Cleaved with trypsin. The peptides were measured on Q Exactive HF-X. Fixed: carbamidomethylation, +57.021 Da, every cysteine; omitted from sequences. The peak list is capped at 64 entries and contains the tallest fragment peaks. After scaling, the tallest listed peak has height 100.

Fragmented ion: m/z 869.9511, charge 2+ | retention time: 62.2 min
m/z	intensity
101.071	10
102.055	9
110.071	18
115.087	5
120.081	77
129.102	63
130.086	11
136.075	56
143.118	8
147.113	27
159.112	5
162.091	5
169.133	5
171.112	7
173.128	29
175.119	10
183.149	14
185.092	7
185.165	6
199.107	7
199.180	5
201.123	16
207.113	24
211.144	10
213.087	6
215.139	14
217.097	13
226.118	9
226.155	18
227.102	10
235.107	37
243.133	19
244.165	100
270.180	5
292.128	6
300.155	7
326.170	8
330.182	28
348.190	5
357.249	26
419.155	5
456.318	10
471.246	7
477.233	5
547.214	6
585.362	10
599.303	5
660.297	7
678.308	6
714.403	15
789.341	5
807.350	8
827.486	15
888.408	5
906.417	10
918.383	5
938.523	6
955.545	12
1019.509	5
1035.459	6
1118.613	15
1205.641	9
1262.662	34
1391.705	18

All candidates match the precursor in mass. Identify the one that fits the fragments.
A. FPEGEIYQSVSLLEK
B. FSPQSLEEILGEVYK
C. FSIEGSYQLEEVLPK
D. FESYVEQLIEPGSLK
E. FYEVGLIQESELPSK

C fits best.

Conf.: 99%
Assignments: 147.113 (y1 +K), 244.165 (y2 +P), 357.249 (y3 +L), 456.318 (y4 +V), 585.362 (y5 +E), 714.403 (y6 +E), 827.486 (y7 +L), 955.545 (y8 +Q), 1118.613 (y9 +Y), 1205.641 (y10 +S), 1262.662 (y11 +G), 1391.705 (y12 +E), 235.107 (b2 +FS), 348.190 (b3 +I), 477.233 (b4 +E), 129.102 (y1-H2O), 130.086 (y1-NH3), 226.155 (y2-H2O), 938.523 (y8-NH3), 217.097 (b2-H2O), 330.182 (b3-H2O), 207.113 (a2), 173.128 (internal SI-CO), 183.149 (internal LP-CO), 201.123 (internal SI), 211.144 (internal LP), 215.139 (internal IE-CO), 243.133 (internal IE), 292.128 (internal YQ), 300.155 (internal IEG), 471.246 (internal LEEV), 101.071 (imm Q), 102.055 (imm E), 120.081 (imm F), 136.075 (imm Y)